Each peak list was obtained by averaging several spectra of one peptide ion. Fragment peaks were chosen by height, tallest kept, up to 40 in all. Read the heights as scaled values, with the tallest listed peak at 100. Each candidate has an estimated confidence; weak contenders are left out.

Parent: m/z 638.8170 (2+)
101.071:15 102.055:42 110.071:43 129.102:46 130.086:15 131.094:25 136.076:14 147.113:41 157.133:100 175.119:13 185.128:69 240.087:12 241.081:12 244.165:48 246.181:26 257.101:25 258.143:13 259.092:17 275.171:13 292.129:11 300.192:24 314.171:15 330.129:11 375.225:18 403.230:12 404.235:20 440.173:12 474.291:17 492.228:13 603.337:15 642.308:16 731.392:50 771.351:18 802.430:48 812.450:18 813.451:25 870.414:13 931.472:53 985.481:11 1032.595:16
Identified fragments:
m/z 102.055: imm(E)
m/z 129.102: y1-H2O
m/z 130.086: y1-NH3
m/z 147.113: y1
m/z 157.133: a2
m/z 185.128: b2
m/z 246.181: y2
m/z 375.225: y3
m/z 474.291: y4
m/z 603.337: y5
m/z 731.392: y7
m/z 802.430: y8
m/z 931.472: y9
Leading candidate: ALE[+31.9898]EAGAEVEVK [very strong, 99%]
Mods: dioxidation on E3
Bonds covered: 9 of 11
Protein: Large ribosomal subunit protein bL12 (rplL, P0A7K2)
Position in protein: 110-121
Species: Escherichia coli
Order not shown by the fragments: A1-L2, G6-A7

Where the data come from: The biological material was derived from Escherichia coli. The peptide ions were fragmented by HCD.